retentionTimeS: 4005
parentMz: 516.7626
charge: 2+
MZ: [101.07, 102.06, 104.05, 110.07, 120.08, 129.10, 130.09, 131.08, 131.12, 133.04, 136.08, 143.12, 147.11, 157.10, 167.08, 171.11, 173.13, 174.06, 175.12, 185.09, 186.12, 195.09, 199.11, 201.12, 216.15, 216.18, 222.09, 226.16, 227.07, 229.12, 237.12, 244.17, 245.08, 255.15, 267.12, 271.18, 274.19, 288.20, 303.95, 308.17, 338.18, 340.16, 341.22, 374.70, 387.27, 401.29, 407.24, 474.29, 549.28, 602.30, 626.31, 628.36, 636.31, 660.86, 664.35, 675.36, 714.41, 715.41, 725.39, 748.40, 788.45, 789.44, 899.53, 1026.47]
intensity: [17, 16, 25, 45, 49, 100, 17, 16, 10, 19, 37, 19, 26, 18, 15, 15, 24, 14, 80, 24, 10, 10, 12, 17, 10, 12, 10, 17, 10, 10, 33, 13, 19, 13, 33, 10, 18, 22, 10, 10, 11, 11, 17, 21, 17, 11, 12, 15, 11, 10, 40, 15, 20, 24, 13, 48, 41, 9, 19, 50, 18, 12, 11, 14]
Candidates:
1) EDLC[Carbamidomethyl]QLVR - very high, 99%
Intensity explained: 20%; Backbone bonds with an ion: 5 of 7; Source protein: Protein mono-ADP-ribosyltransferase PARP4 (Parp4, E9PYK3); Organism: Mus musculus; Neutral mass: 1031.511 Da; Residues whose order the peaks leave open: E1-D2, C4-Q5
Assigned peaks:
m/z 175.12: y1
m/z 274.19: y2
m/z 387.27: y3
m/z 675.36: y5
m/z 338.18: y5++
m/z 788.45: y6
m/z 245.08: b2
m/z 227.07: b2-H2O
m/z 102.06: a1
m/z 101.07: imm Q
m/z 133.04: imm C(cam)

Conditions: Sample from Mus musculus. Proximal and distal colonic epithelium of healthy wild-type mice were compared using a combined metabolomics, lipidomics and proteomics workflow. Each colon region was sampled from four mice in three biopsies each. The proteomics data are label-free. Sample conditions: genotype: wild type; health: healthy. enzyme=trypsin. Instrument and fragmentation method: Q Exactive HF-X, HCD.